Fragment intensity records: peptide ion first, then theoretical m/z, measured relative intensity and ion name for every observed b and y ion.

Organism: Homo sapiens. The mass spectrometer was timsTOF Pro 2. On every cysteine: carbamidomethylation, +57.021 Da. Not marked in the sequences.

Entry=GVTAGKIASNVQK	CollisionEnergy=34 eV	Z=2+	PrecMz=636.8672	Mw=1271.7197
1126.62 : 774 b(12)
1116.64 : 999 y(11)
1015.59 : 816 y(10)
998.56 : 886 b(11)
944.55 : 788 y(9)
759.44 : 718 y(7)
646.35 : 366 y(6)
575.31 : 324 y(5)
514.30 : 718 b(6)
329.18 : 929 b(4)
258.14 : 957 b(3)
$$$$

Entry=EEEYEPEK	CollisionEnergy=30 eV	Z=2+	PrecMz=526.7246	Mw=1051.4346
923.40 : 262 y(7)
794.36 : 999 y(6)
777.29 : 322 b(6)
665.31 : 546 y(5)
502.25 : 681 y(4)
388.14 : 254 b(3)
373.21 : 770 y(3)
276.16 : 114 y(2)
259.09 : 271 b(2)
$$$$

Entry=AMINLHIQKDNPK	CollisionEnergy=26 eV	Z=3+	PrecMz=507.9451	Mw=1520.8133
1206.66 : 75 y(10)
1092.62 : 47 y(9)
979.53 : 92 y(8)
921.50 : 41 b(8)
842.47 : 114 y(7)
729.39 : 256 y(6)
725.90 : 586 y(12)^2+
680.35 : 96 b(6)
660.38 : 999 y(11)^2+
603.83 : 464 y(10)^2+
601.33 : 112 y(5)
546.81 : 260 y(9)^2+
543.30 : 104 b(5)
490.27 : 130 y(8)^2+
473.24 : 142 y(4)
430.21 : 140 b(4)
421.74 : 218 y(7)^2+
365.20 : 112 y(6)^2+
358.21 : 230 y(3)
316.17 : 41 b(3)
244.17 : 167 y(2)
237.12 : 222 y(4)^2+
203.08 : 171 b(2)
$$$$

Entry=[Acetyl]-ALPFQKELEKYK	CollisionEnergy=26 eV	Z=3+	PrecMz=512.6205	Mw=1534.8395
1212.66 : 47 y(9)
1065.59 : 180 y(8)
937.54 : 148 y(7)
856.46 : 50 b(7)
809.44 : 20 y(6)
711.90 : 119 y(11)^2+
695.37 : 70 b(11)^2+
680.40 : 121 y(5)
655.36 : 999 y(10)^2+
606.83 : 197 y(9)^2+
567.31 : 164 y(4)
533.30 : 119 y(8)^2+
438.27 : 97 y(3)
310.18 : 88 y(2)
227.14 : 43 b(2)
$$$$

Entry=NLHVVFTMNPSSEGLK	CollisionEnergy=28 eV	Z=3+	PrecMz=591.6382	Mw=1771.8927
1063.51 : 482 y(10)
1056.53 : 417 b(9)
942.49 : 65 b(8)
831.42 : 429 y(8)
811.45 : 893 b(7)
773.39 : 300 y(14)^2+
717.38 : 999 y(7)
710.40 : 623 b(6)
620.32 : 405 y(6)
577.29 : 65 b(10)^2+
563.33 : 829 b(5)
533.29 : 159 y(5)
464.26 : 141 b(4)
416.21 : 505 y(8)^2+
406.23 : 311 b(7)^2+
365.19 : 182 b(3)
359.19 : 911 y(7)^2+
317.22 : 264 y(3)
$$$$

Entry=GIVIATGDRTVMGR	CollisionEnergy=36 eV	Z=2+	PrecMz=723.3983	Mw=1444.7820
1271.68 : 379 b(13)
1063.53 : 999 y(10)
992.49 : 681 y(9)
891.45 : 439 y(8)
727.40 : 166 b(8)
719.40 : 696 y(6)
563.30 : 757 y(5)
454.30 : 590 b(5)
363.18 : 424 y(3)
$$$$

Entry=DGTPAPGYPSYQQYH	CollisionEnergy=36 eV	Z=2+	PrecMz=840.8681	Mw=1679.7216
1407.63 : 144 y(12)
1310.58 : 157 y(11)
1239.54 : 359 y(10)
1234.54 : 65 b(12)
943.42 : 248 b(10)
922.41 : 881 y(7)
825.35 : 529 y(6)
759.33 : 405 b(8)
738.32 : 320 y(5)
596.27 : 170 b(7)
575.26 : 359 y(4)
539.25 : 150 b(6)
442.19 : 999 b(5)
371.16 : 450 b(4)
319.14 : 255 y(2)
274.10 : 366 b(3)
$$$$

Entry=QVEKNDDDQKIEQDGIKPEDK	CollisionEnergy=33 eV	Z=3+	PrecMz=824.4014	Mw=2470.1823
1172.07 : 546 y(20)^2+
1163.05 : 679 b(20)^2+
993.97 : 786 y(17)^2+
901.46 : 440 y(8)
879.43 : 733 y(15)^2+
843.38 : 613 b(14)^2+
829.37 : 306 b(7)
821.92 : 999 y(14)^2+
786.44 : 133 y(7)
764.40 : 546 y(13)^2+
636.33 : 866 y(11)^2+
616.33 : 639 y(5)
488.24 : 626 y(4)
$$$$

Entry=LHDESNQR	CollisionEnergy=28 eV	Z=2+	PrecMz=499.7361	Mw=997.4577
885.38 : 55 y(7)
824.35 : 81 b(7)
748.32 : 999 y(6)
696.29 : 16 b(6)
633.30 : 38 y(5)
582.25 : 152 b(5)
504.25 : 197 y(4)
495.22 : 88 b(4)
417.22 : 49 y(3)
251.15 : 128 b(2)
$$$$

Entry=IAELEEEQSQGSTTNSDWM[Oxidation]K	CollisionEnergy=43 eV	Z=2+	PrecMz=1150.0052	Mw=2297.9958
1485.63 : 92 y(13)
1402.63 : 92 b(13)
1357.57 : 605 y(12)
1301.59 : 440 b(12)
1270.54 : 348 y(11)
1214.55 : 330 b(11)
1157.53 : 275 b(10)
1142.48 : 202 y(10)
1085.46 : 486 y(9)
1029.47 : 578 b(9)
998.42 : 238 y(8)
942.44 : 999 b(8)
897.38 : 623 y(7)
814.38 : 321 b(7)
796.33 : 623 y(6)
685.34 : 495 b(6)
682.29 : 614 y(5)
595.25 : 431 y(4)
556.30 : 568 b(5)
480.23 : 348 y(3)
427.26 : 641 b(4)
$$$$

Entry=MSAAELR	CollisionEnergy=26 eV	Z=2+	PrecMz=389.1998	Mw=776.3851
646.35 : 943 y(6)
559.32 : 999 y(5)
488.28 : 518 y(4)
417.25 : 583 y(3)
288.20 : 611 y(2)
$$$$